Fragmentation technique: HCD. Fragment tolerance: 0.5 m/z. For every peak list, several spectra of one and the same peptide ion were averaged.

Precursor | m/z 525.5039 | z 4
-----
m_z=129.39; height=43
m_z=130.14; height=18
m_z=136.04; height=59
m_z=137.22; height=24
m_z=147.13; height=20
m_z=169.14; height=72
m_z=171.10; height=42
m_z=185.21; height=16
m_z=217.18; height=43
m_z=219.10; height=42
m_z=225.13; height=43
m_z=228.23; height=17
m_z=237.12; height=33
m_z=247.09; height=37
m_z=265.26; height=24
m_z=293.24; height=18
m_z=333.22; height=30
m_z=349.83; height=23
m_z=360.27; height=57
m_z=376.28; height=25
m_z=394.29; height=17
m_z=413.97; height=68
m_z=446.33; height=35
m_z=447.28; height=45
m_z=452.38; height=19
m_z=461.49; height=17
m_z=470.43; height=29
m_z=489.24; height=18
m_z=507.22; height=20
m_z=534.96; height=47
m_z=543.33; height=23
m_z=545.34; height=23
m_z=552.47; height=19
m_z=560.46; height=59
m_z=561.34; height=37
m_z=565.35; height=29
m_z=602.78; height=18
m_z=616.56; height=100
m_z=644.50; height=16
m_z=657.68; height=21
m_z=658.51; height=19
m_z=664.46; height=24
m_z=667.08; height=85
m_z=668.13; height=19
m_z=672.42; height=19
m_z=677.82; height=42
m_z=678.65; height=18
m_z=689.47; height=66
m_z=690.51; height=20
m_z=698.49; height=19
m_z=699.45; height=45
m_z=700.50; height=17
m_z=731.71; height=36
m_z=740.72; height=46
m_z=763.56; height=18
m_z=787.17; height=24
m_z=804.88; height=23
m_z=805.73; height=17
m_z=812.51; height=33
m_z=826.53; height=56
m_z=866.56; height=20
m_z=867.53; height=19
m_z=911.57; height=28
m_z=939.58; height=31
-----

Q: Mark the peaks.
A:
y1-NH3 130.14
Imm-Y 136.04
y1 147.13
a2 217.18
y3 or b3 360.27
y7(2+) 413.97
y4 447.28
y8-H2O(2+) 461.49
y8(2+) 470.43
y9(2+) 534.96
y5 560.46
y10(2+) 616.56
y11(2+) 667.08
y6-NH3 672.42
y6 689.47
y6 iso1 690.51
y12(2+) 740.72
y13(2+) 804.88
y7 826.53
y8 939.58

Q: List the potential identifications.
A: LMDMEFTYELHELSGRK, almost certain

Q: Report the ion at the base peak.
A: That peak, m/z 616.56, is y10(2+): the last 10 residues (YELHELSGRK), charge 2+.

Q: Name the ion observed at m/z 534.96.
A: At m/z 534.96 the ion is y9(2+), which denotes the last 9 residues (ELHELSGRK), charge 2+.

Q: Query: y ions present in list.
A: y1, y4, y5, y6, y7, y8, y9, y10, y11, y12 and y13.